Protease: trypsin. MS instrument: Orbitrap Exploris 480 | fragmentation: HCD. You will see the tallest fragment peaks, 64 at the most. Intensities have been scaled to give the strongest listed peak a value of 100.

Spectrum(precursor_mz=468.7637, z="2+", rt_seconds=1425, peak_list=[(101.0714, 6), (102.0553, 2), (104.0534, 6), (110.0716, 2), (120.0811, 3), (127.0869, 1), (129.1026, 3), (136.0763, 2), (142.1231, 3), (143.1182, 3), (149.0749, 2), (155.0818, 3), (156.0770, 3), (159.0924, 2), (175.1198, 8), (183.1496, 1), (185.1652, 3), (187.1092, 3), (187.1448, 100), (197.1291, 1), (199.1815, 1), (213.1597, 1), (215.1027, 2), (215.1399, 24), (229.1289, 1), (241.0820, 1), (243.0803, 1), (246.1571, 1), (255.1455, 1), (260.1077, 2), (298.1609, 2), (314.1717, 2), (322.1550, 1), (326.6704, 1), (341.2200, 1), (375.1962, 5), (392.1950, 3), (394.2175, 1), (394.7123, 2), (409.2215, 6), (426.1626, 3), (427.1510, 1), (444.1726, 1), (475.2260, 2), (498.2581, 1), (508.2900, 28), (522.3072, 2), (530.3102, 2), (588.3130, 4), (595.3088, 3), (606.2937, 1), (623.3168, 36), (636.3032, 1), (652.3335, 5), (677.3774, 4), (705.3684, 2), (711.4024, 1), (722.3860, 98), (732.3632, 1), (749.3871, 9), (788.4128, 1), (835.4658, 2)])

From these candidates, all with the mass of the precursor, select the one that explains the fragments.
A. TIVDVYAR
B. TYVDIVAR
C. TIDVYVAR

TIVDVYAR, labeled A. Series b and y, matched ions: 8 for A, 3 for B and 6 for C.

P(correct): 99%
Assigned peaks: Y immonium 136.0763 | y1+ 175.1198 | internal IV-CO 185.1652 | internal VD-CO 187.1092 | a2+ 187.1448 | b2-H2O+ 197.1291 | internal IV 213.1597 | internal VD 215.1027 | b2+ 215.1399 | y2-NH3+ 229.1289 | y2+ 246.1571 | internal VDV 314.1717 | y3-NH3+ 392.1950 | y3+ 409.2215 | y4+ 508.2900 | y5-NH3+ 606.2937 | y5+ 623.3168 | y6+ 722.3860 | y7+ 835.4658